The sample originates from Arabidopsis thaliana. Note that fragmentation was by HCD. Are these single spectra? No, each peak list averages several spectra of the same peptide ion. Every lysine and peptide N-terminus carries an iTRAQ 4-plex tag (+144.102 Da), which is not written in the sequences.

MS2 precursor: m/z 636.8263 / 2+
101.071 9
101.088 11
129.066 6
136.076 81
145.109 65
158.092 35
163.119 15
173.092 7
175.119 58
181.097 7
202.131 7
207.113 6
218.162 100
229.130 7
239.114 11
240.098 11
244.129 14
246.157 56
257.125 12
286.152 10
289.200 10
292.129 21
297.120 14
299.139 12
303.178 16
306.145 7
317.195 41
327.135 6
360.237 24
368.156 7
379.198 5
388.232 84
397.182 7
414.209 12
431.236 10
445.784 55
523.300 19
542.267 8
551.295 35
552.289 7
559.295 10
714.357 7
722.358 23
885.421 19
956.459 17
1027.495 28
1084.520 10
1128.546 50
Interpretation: TAAYYQQGAR [confident]
Matched intensity: 78%
Bonds covered: 9 of 9
Residues the ladder does not order: none
Labelled peaks:
101.07: immonium Q
129.07: int. GA
136.08: immonium Y
145.11: cleaved tag
158.09: y1-NH3
175.12: y1
218.16: a1
229.13: y2-NH3
246.16: b1
257.13: int. QQ
286.15: y3-NH3
289.20: a2
292.13: int. YQ
299.14: int. YY-CO
303.18: y3
306.15: int. AAY
317.20: b2
327.14: int. YY
360.24: a3
388.23: b3
414.21: y4-NH3
431.24: y4
523.30: a4
542.27: y5-NH3
551.30: b4
552.29: b4 M+1
559.30: y5
714.36: b5
722.36: y6
885.42: y7
956.46: y8
1027.50: b8